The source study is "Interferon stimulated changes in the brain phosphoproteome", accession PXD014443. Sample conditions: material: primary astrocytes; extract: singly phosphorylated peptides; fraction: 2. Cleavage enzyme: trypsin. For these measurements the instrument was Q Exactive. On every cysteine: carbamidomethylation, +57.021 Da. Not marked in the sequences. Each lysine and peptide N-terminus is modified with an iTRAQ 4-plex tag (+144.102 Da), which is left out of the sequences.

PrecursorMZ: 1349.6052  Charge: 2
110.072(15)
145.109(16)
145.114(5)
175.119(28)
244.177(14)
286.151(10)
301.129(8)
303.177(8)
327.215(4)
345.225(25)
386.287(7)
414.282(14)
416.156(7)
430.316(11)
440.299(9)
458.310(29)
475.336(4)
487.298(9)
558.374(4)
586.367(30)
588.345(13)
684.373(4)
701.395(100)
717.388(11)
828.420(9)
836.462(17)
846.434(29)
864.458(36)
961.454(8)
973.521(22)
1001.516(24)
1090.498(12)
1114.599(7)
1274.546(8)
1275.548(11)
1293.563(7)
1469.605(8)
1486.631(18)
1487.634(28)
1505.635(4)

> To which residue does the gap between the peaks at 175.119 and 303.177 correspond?
That is a gap of 128.058, so it matches glutamine (Q) (residue mass 128.059).

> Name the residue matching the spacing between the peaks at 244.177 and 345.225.
It works out to 101.048, which fits threonine (T) (residue mass 101.048).

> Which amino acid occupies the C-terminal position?
The residue is arginine (R).

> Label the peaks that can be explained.
175.119 is y_1, 303.177 is y_2, 487.298 is y_4, 588.345 is y_5, 717.388 is y_6, 846.434 is y_7, 961.454 is y_8, 1090.498 is y_9, 244.177 is b_1, 345.225 is b_2, 458.310 is b_3, 586.367 is b_4, 701.395 is b_5, 864.458 is b_6, 1001.516 is b_7, 1114.599 is b_8, 286.151 is y_2-NH3, 828.420 is y_7-H2O, 1274.546 is y_11-H3PO4, 1486.631 is y_13-H3PO4, 327.215 is b_2-H2O, 440.299 is b_3-H2O, 684.373 is b_5-NH3, 430.316 is a_3, 558.374 is a_4, 836.462 is a_6, 973.521 is a_7, 301.129 is internal YH, 416.156 is internal DYH, 110.072 is H immonium, 145.109 is whole tag, 1275.548 is y_11-H3PO4 M+1, 1487.634 is y_13-H3PO4 M+1

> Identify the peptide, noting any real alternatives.
VTLQDYHLPDS[+79.9663]DEDEETAIQR (0.99)

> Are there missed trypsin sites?
No, none.

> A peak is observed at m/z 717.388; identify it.
m/z 717.388 is identified as y_6, representing the last 6 residues (ETAIQR), charge 1+.

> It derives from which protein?
Abscission/NoCut checkpoint regulator (Zfyve19, Q9DAZ9), residues 270 to 290.

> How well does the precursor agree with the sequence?
Compared with the calculated m/z (1349.6037), the error amounts to +1.1 ppm.